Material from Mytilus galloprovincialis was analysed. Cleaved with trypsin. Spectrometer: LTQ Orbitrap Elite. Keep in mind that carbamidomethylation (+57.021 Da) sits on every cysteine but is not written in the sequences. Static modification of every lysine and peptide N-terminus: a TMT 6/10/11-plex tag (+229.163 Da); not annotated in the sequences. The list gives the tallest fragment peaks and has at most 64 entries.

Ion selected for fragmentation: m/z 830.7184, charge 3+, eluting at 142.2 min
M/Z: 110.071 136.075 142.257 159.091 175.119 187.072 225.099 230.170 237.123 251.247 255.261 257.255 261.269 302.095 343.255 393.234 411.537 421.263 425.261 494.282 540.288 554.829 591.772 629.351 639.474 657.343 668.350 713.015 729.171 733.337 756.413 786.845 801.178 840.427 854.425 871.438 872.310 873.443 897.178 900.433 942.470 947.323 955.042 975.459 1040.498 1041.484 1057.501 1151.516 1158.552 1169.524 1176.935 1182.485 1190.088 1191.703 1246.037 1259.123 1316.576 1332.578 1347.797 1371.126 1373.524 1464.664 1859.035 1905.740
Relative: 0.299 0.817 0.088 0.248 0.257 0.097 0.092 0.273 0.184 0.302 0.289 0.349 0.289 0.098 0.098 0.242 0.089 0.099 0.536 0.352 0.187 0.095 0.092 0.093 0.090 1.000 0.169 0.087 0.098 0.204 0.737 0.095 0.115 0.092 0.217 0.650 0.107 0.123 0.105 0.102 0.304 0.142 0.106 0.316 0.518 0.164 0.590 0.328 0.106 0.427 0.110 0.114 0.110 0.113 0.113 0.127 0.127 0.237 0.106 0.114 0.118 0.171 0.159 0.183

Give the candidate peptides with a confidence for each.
{"YTYVN(+0.98)ADTYEGEWQDHLR": 0.99}

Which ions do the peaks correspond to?
b3: 657.34
imm Y: 136.08
b4: 756.41
b5: 871.44
b7: 1057.50
y3: 425.26
y8: 1040.50
y9: 1169.52
b2: 494.28
y9-H2O: 1151.52
b6: 942.47
imm H: 110.07
intact tag: 230.17
y1: 175.12
imm W: 159.09
b1: 393.23
y6: 854.43
y4: 540.29
y5: 668.35
b8: 1158.55
int. N(+0.98)AD: 302.10
int. N(+0.98)A: 187.07
a3: 629.35

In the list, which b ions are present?
b1, b2, b3, b4, b5, b6, b7 and b8.